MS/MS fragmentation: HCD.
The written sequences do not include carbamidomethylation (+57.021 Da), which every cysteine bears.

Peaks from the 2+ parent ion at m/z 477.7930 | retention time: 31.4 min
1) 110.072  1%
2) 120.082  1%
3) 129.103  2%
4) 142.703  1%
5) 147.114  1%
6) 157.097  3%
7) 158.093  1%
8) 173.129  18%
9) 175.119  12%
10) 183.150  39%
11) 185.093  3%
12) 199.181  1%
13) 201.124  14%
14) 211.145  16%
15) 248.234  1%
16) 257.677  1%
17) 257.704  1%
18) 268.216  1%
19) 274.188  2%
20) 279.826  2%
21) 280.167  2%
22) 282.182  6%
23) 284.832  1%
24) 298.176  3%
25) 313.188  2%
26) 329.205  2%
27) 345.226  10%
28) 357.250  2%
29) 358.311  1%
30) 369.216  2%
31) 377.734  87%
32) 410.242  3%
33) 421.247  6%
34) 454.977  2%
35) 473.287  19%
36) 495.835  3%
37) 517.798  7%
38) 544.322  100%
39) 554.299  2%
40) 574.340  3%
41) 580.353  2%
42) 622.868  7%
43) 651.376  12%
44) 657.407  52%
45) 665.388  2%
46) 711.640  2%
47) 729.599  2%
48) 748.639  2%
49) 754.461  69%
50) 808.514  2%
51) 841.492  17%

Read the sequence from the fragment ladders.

The precursor has m/z 477.7930 and charge 2+, which gives a neutral mass of 953.571 Da.

y ladder (C-terminus first), start = water + proton (19.018):
y1 175.119: +156.101 = R
y2 274.188: +99.069 = V
y3 345.226: +71.038 = A
y4 473.287: +128.061 = Q
y5 544.322: +71.035 = A
y6 657.407: +113.085 = L/I
y7 754.461: +97.054 = P
y8 841.492: +87.031 = S
Difference between MH+ and the last y ion: 113.09 = L/I

From a start of one proton (1.007), the b ions read from the N-terminal end:
b2 201.124: +200.117 = perhaps L/I + S, or T + V (order unknown)
b3 298.176: +97.052 = P

Record: peptide ISPLAQAVR, matched; mass 953.566 Da, calculated. Note that the steps do not separate L from I.

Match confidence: high
Ions assigned: {"y5": 544.32, "y7 2+": 377.73, "y7": 754.46, "y6": 657.41, "internal-PL-CO": 183.15, "y4": 473.29, "a2": 173.13, "y8": 841.49, "internal-PL": 211.15, "b2": 201.12, "y1": 175.12, "y3": 345.23, "y8 2+": 421.25, "internal-PLA": 282.18, "internal-SP": 185.09, "internal-SP-CO": 157.10, "b3": 298.18, "internal-PLAQ": 410.24, "y6 2+": 329.21, "b3-H2O": 280.17, "internal-LAQ": 313.19, "y2": 274.19, "internal-SPLA": 369.22, "y1-NH3": 158.09}